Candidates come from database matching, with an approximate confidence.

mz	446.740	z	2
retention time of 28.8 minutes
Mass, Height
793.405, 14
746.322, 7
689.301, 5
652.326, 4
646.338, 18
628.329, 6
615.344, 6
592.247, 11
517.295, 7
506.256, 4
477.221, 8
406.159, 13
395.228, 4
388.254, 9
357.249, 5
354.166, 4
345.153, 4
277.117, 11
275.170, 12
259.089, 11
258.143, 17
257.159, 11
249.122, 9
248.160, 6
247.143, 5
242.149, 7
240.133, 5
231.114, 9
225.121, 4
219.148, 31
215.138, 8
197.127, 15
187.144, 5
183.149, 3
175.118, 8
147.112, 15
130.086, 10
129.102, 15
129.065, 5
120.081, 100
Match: VFEEIQK
Confidence: 99%
PTMs: none | Monoisotopic mass: 891.4702 Da | Bonds covered: 6 of 6 | Protein match: Nardilysin (Nrdc, Q8BHG1) | Protein's organism: Mus musculus
Fragment matches:
147.112: y1
275.170: y2
388.254: y3
517.295: y4
646.338: y5
793.405: y6
247.143: b2
129.102: y1-H2O
130.086: y1-NH3
257.159: y2-H2O
258.143: y2-NH3
628.329: y5-H2O
219.148: a2
242.149: int(IQ)
249.122: int(FE-CO)
259.089: int(EE)
277.117: int(FE)
406.159: int(FEE)
120.081: Imm-F
Probably co-isolated: FGPDNMGR [z=2] - y1 175.118, y4 477.221, y5 592.247, y6 689.301, y7 746.322

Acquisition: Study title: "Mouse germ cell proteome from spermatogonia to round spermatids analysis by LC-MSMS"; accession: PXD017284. The material is from Mus musculus. Conditions of this sample: material: male germ cells; fraction: fraction 1. Cleaved with trypsin. Mass spectrometer: Q Exactive HF. Fragmentation method: HCD.